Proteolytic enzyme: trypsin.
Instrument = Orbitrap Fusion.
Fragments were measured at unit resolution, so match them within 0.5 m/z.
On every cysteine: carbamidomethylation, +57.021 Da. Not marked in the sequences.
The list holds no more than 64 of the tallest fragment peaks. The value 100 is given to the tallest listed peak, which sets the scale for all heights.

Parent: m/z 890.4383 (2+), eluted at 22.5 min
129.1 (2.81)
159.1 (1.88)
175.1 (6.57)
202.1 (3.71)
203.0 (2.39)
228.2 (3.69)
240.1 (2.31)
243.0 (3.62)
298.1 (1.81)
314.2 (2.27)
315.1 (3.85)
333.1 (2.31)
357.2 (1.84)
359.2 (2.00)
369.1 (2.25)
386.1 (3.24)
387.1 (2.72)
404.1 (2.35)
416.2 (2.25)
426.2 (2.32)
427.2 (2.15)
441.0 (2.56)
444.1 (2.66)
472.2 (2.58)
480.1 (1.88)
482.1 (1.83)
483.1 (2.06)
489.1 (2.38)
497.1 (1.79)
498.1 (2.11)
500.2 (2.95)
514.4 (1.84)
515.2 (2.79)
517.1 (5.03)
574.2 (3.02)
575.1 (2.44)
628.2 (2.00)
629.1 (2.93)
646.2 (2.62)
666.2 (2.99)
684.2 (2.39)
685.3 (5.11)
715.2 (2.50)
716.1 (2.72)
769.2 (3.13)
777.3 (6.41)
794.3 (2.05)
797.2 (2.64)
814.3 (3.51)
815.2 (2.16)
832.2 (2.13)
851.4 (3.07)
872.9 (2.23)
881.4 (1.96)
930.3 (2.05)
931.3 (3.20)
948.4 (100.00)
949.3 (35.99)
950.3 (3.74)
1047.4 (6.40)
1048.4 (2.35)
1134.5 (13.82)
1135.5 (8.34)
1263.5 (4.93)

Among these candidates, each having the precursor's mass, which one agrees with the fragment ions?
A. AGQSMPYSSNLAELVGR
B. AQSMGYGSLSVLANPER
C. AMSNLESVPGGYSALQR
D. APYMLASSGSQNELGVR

Answer: C
Count of matched b and y ions: 4 for A, 3 for B, 15 for C and 4 for D.

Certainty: 0.99
Assignments:
948.4 → y9
949.3 → y9 13C
1134.5 → y11
1135.5 → y11 13C
777.3 → y7-NH3
1047.4 → y10
517.1 → b5
1263.5 → y12
814.3 → b8-H2O
386.1 → b4-H2O
931.3 → y9-NH3
851.4 → y8
574.2 → y5
500.2 → b5-NH3
629.1 → b6-NH3
716.1 → b7-NH3
646.2 → b6
715.2 → b7-H2O
203.0 → b2
489.1 → a5
1048.4 → y10 13C
404.1 → b4
426.2 → y8++
416.2 → y3
832.2 → b8
794.3 → y7
628.2 → b6-H2O